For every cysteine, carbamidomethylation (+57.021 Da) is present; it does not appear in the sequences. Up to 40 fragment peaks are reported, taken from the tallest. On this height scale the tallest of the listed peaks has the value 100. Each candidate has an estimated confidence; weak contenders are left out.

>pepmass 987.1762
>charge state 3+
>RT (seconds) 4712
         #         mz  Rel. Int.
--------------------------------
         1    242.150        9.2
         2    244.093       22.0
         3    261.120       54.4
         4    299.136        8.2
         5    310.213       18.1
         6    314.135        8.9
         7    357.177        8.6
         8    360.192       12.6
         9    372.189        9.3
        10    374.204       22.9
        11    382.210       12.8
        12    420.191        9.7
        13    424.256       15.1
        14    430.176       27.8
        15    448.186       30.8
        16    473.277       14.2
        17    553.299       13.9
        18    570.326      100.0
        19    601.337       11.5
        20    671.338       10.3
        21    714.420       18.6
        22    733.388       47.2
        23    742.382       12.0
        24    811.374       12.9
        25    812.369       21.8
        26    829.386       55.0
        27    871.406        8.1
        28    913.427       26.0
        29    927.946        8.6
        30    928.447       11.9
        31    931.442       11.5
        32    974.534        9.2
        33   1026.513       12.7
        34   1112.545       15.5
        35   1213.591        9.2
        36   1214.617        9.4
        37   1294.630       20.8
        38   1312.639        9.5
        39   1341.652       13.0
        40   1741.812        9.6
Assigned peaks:
y(2) +NQ: 261.12
y(3) +I: 374.20
y(4) +V: 473.28
y(5) +P: 570.33
y(6) +Y: 733.39
y(9) +GAI: 974.53
b(5): 448.19
b(9): 829.39
b(12) +PSV: 1112.55
b(13) +T: 1213.59
b(15) +GA: 1341.65
y(2)-NH3: 244.09
y(3)-NH3: 357.18
y(5)-NH3: 553.30
b(5)-H2O: 430.18
b(9)-H2O: 811.37
b(9)-NH3: 812.37
b(19)-H2O: 1741.81
a(5): 420.19
internal LGA: 242.15
internal PVI: 310.21
internal YPV: 360.19
internal PGNL: 382.21
internal PVIN: 424.26
Sequence: TMSGAPGNLPSVTGASTETILGAIYPVINQ
Confidence: 0.90
Competing matches: none in contention
Modified residues: none | Formula: C129H211N33O44S | Intensity explained: 74% | Cleavages seen: 11 of 29 | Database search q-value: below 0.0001 | Taxon: Photorhabdus laumondii | Observed mass: 2958.507 Da

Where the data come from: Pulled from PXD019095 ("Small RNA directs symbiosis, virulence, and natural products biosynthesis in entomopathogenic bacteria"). The sample is from Photorhabdus laumondii. Peptides were generated by digestion with trypsin. Acquisition instrument: Q Exactive.